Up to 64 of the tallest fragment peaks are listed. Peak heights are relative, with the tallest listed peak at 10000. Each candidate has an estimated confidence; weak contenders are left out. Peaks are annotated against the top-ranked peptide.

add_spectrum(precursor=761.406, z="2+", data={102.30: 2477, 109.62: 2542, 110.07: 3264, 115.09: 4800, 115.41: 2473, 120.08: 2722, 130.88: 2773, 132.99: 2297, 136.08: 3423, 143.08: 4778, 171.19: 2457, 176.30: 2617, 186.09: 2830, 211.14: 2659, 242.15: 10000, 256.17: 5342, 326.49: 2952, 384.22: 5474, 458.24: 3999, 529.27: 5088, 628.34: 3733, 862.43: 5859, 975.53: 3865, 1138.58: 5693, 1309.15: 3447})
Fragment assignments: 458.24 y4; 529.27 y5 +A; 628.34 y6 +V; 862.43 y8 +AY; 975.53 y9 +L; 1138.58 y10 +Y; 143.08 b1 +(carb)-V; 256.17 b2 +I; 384.22 b3 +Q; 115.09 a1; 242.15 internal-IQ; 110.07 immonium H; 136.08 immonium Y
Peptide call: (carb)-VIQYLAYVASSHK
Confidence in the match: 0.85
Also possible: anything else, 0.15
Mods: carbamylation on the N-terminus; Calculated mass: 1520.7987 Da; Backbone bonds with an ion: 8 of 12; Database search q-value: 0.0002; Source protein: Myosin-9 (MYH9, P35579); Location: 187-199; Observed mass: 1520.797 Da; Order taken from the database: A6-Y7, S10-K13

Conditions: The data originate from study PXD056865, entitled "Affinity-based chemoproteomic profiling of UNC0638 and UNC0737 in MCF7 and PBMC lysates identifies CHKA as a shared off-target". The sample comes from Homo sapiens. Protease: trypsin. The spectra were recorded on Q Exactive. Note that fragments of known charge are reported as if singly charged.